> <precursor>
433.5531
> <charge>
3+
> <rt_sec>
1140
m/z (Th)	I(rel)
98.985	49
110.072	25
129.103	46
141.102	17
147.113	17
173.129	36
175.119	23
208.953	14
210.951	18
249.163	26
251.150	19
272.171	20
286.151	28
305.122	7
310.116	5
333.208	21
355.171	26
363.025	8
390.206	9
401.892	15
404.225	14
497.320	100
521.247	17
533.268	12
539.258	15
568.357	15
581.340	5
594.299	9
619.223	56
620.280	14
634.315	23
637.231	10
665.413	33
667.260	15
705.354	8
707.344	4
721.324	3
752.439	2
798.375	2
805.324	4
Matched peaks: 175.119 -> y1 +R; 404.225 -> y3 +TQ; 533.268 -> y4 +E; 634.315 -> y5 +T; 705.354 -> y6 +A; 251.150 -> b2 +HL; 594.299 -> b5 +SQQ; 286.151 -> y2-NH3; 110.072 -> immonium H
ID: HLSQQATETQR
Match confidence: 0.99
Modified residues: none
Formula: C52H87N19O20
Intensity explained: 20%
Cleavages seen: 6 of 10
Observed mass: 1297.637 Da

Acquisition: Biological source: Mus musculus. The study asks how the Xist-binding protein SPEN mediates gene silencing during X-chromosome loss of activity in mouse embryos and embryonic stem cells. Proteomics after GFP-trap pull-down from nuclear extracts was used to identify protein partners of SPEN's SPOC domain. Experimental condition: material: nuclear extract; extract: GFP-trap immunoprecipitate. Enzyme used for proteolysis: trypsin. The fragmentation method was HCD, and the measurements were made on Q Exactive HF-X.